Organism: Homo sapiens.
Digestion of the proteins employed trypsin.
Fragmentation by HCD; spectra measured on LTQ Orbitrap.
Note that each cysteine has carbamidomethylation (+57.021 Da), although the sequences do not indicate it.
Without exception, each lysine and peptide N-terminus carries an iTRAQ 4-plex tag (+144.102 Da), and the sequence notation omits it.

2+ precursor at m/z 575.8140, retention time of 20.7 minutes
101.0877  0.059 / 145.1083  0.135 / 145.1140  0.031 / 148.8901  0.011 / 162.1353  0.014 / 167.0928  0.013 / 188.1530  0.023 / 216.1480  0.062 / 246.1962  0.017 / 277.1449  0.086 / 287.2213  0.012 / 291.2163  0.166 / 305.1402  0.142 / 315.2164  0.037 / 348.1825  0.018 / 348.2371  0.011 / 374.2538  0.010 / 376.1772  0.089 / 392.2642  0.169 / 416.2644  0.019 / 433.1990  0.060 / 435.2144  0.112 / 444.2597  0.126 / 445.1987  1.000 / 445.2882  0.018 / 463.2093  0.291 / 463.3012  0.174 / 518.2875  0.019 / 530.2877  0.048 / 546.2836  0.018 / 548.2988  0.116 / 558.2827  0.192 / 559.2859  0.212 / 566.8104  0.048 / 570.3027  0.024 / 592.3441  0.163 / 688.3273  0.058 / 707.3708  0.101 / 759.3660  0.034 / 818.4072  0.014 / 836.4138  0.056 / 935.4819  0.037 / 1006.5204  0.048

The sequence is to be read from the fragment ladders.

The precursor m/z of 575.8140 at charge 2+ translates to a neutral mass of 1149.613 Da.

The y ions, taken from the C-terminus, build up from water plus a proton (19.018):
y1 291.2163: +272.1985 = K(+144.10)
y2 392.2642: +101.0479 = T
y3 463.3012: +71.0370 = A
y4 592.3441: +129.0429 = E
y5 707.3708: +115.0267 = D
y6 836.4138: +129.0430 = E
y7 935.4819: +99.0681 = V
From the last y ion up to MH+: 215.14 = A with the terminal +144.10

b fragments, read from the N-terminus, starting with one proton (1.007):
b1 216.1480: +215.1407 = A with the terminal +144.10
b2 315.2164: +99.0684 = V
b3 444.2597: +129.0433 = E
b4 559.2859: +115.0262 = D
b5 688.3273: +129.0414 = E
b6 759.3660: +71.0387 = A
From the last b ion up to MH+ less water: 373.24 = a gap (could be K(+144.10) + T, in either order)

AVEDEATK matches; calculated mass 1149.612 Da.

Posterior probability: 99%
Interpreted peaks: y1 (291.22) | y2 (392.26) | y3 (463.30) | y4 (592.34) | y5 (707.37) | y6 (836.41) | y7 (935.48) | b1 (216.15) | b2 (315.22) | b3 (444.26) | b4 (559.29) | b5 (688.33) | b6 (759.37) | y2-H2O (374.25) | y3-H2O (445.29) | y6-H2O (818.41) | a1 (188.15) | a2 (287.22) | a3 (416.26) | p-H2O++ (566.81) | tag ion (145.11)